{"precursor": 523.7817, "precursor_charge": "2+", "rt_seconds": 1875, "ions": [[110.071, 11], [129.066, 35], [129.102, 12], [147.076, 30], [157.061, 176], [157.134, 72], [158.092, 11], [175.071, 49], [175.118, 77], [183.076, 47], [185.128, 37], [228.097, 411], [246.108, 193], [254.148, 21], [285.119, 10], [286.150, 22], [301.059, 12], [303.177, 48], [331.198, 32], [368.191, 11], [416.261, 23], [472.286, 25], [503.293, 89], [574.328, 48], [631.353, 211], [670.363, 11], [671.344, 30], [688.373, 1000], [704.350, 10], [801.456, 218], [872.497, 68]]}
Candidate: SSALGGASLGAR, 0.99
Modifications: none | Elemental formula: C42H75N15O16 | Residues the ladder does not order: G10-A11
Peak assignments: y1 = 175.118; y3 = 303.177; y4 = 416.261; y5 = 503.293; y6 = 574.328; y7 = 631.353; y8 = 688.373; y9 = 801.456; y10 = 872.497; b2 = 175.071; b3 = 246.108; y1-NH3 = 158.092; y3-NH3 = 286.150; y8-H2O = 670.363; y8-NH3 = 671.344; b2-H2O = 157.061; b3-H2O = 228.097; a2 = 147.076; internal-GA = 129.066; internal-AL-CO = 157.134; internal-AL = 185.128

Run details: Species sampled: Homo sapiens. Fragmentation method: HCD.